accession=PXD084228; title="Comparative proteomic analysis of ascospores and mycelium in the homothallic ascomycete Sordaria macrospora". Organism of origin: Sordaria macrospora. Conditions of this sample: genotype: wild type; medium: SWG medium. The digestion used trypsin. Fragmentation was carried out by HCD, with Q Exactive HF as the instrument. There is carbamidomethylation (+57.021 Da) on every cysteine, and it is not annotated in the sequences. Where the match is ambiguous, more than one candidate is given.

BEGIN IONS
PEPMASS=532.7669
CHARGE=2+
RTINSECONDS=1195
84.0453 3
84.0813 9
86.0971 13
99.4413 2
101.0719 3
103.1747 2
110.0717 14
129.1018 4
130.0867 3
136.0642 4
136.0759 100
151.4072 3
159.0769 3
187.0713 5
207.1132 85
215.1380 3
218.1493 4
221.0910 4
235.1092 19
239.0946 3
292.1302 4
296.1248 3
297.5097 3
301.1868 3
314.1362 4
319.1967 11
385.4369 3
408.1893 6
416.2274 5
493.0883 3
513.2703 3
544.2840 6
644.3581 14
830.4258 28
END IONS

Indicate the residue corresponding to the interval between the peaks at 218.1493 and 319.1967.
Between the peaks lies a gap of 101.0474, matching threonine (T), for which the residue mass is 101.0477.

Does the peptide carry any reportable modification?
No reportable modification.

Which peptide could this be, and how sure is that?
AYGELPDTAK
Reliability: confident

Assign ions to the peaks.
ion	m/z
imm. E-H2O	84.05
imm. K-NH3	84.08
imm. L/I	86.10
y1-H2O	129.10
y1-NH3	130.09
imm. Y	136.08
int(GE-CO)	159.08
int(GE)	187.07
a2	207.11
y2	218.15
int(YG)	221.09
b2	235.11
b3	292.13
int(PDT-H2O)	296.12
y3-H2O	301.19
int(PDT)	314.14
y3	319.20
y5-H2O	513.27
y6	644.36
y8	830.43

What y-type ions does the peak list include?
y2, y3, y6 and y8.

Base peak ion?
mz=136.0759; ion=imm. Y; description=the immonium ion of tyrosine

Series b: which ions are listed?
b2 and b3.